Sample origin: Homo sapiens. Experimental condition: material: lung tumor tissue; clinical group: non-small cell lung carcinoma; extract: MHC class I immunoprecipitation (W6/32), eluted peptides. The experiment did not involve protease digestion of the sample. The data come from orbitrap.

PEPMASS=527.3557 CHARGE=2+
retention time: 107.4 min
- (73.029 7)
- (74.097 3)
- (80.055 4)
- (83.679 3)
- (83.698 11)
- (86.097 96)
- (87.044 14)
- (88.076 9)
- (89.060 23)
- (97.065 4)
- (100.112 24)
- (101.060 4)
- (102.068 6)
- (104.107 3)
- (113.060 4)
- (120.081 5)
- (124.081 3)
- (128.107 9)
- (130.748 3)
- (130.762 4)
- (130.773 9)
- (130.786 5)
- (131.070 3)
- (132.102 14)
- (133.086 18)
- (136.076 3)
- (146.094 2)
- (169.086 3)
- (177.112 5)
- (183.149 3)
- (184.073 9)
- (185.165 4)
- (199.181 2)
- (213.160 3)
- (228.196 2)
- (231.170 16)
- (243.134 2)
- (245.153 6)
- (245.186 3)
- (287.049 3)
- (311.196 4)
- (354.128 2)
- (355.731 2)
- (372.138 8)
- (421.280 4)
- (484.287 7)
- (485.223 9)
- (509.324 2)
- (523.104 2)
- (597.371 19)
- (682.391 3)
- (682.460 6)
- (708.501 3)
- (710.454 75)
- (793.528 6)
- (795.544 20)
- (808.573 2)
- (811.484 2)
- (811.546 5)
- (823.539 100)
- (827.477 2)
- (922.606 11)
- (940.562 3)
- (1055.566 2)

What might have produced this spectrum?
RLVDLLLVL
Probability: 0.98

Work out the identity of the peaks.
b7 823.539 | Imm-L/I 86.097 | b6 710.454 | a7 795.544 | b5 597.371 | y2 231.170 | y1 132.102 | b8 922.606 | b4 484.287 | a6 682.460 | y2-H2O 213.160 | b6(2+) 355.731

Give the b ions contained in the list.
b4, b5, b6, b7 and b8.

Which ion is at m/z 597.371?
You are looking at b5 at m/z 597.371, which corresponds to the first 5 residues (RLVDL), charge 1+.

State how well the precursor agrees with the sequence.
Calculated m/z: 527.3552; error: +1.0 ppm.

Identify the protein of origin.
E3 ubiquitin-protein ligase HECTD1 (HECTD1, Q9ULT8), residues 322 to 330.